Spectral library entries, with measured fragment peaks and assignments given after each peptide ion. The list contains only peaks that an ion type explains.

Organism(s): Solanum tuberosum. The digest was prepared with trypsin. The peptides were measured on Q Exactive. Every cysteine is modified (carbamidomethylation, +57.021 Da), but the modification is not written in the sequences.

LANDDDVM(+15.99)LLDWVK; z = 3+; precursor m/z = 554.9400
129.102 : 11 <y1-H2O+>
147.112 : 24 <y1+>
157.133 : 35 <a2+>
159.091 : 48 <W immonium>
185.128 : 24 <b2+>
186.087 : 12 <AN internal>
199.180 : 14 <LL-CO internal>
227.175 : 14 <LL internal>
230.076 : 31 <ND internal>
246.181 : 44 <y2+>
274.120 : 24 <DW-CO internal>
299.171 : 16 <b3+>
302.112 : 62 <DW internal>
342.201 : 53 <LLD internal>
346.087 : 45 <DDD internal>
401.181 : 20 <DWV internal>
415.194 : 93 <LDW internal>
432.260 : 175 <y3+>
460.130 : 180 <NDDD internal>
514.266 : 58 <LDWV internal>
529.220 : 40 <b5+>
547.287 : 393 <y4+>
626.236 : 76 <b6-H2O+>
644.250 : 394 <b6+>
660.370 : 587 <y5+>
715.323 : 79 <a7+>
726.295 : 191 <b7-NH3+>
743.313 : 246 <b7+>
773.454 : 999 <y6+>
856.490 : 361 <y7-CH4SO+>
920.488 : 525 <y7+>
Confidence in the match: almost certain, 99%

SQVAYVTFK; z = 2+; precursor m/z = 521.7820
129.102 : 11 <y1-H2O+>
136.075 : 21 <Y immonium>
147.112 : 23 <y1+>
188.102 : 15 <a2+>
199.071 : 38 <b2-NH3+>
216.097 : 291 <b2+>
235.107 : 26 <AY internal>
263.138 : 11 <YV internal>
294.180 : 78 <y2+>
298.138 : 13 <b3-NH3+>
315.165 : 50 <b3+>
334.175 : 85 <VAY internal>
346.175 : 22 <YVT-H2O internal>
364.184 : 17 <YVT internal>
395.227 : 231 <y3+>
433.243 : 22 <VAYV internal>
435.222 : 48 <AYVT internal>
469.259 : 64 <y8-H2O++>
476.284 : 13 <y4-H2O+>
494.296 : 139 <y4+>
657.358 : 282 <y5+>
728.394 : 749 <y6+>
827.462 : 999 <y7+>
938.494 : 235 <y8-NH3+>
Confidence in the match: almost certain, 99%